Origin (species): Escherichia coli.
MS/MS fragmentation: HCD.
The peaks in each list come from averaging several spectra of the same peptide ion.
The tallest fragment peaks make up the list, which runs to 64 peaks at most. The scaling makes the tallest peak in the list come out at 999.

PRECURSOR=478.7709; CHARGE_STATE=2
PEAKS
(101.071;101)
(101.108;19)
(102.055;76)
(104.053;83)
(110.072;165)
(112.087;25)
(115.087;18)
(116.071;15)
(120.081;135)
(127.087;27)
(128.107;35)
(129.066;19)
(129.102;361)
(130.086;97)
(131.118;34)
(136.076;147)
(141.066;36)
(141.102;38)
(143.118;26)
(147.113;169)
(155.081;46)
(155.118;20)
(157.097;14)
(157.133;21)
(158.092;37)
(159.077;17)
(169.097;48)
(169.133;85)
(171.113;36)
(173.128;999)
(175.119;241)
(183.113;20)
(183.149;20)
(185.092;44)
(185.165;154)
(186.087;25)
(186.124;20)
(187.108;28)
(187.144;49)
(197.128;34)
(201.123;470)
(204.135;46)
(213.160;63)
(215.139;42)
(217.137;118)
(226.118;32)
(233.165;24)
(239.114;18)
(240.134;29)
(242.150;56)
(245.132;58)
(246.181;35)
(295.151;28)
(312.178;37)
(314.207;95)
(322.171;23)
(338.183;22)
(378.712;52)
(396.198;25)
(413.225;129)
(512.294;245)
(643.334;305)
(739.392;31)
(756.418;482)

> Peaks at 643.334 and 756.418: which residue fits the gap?
Measured gap 113.084 versus residue mass 113.084: a match to leucine or isoleucine (L/I).

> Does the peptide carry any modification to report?
No modification to report.

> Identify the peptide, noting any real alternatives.
TVLMVTHR
Est. probability: 99%

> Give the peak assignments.
175.119 -> y(1) +R; 312.178 -> y(2) +H; 413.225 -> y(3) +T; 512.294 -> y(4) +V; 643.334 -> y(5) +M; 322.171 -> y(5)(2+); 756.418 -> y(6) +L; 378.712 -> y(6)(2+); 201.123 -> b(2) +TV; 314.207 -> b(3) +L; 158.092 -> y(1)-NH3; 295.151 -> y(2)-NH3; 396.198 -> y(3)-NH3; 739.392 -> y(6)-NH3; 183.113 -> b(2)-H2O; 173.128 -> a(2); 185.165 -> int VL-CO; 213.160 -> int VL; 217.137 -> int LM-CO; 239.114 -> int TH; 245.132 -> int LM; 338.183 -> int VTH; 104.053 -> imm M; 110.072 -> imm H; 112.087 -> imm R-NH3

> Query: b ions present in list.
b2 and b3.

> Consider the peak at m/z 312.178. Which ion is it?
The signal at m/z 312.178 is annotated y(2): the last 2 residues (HR), charge 1+.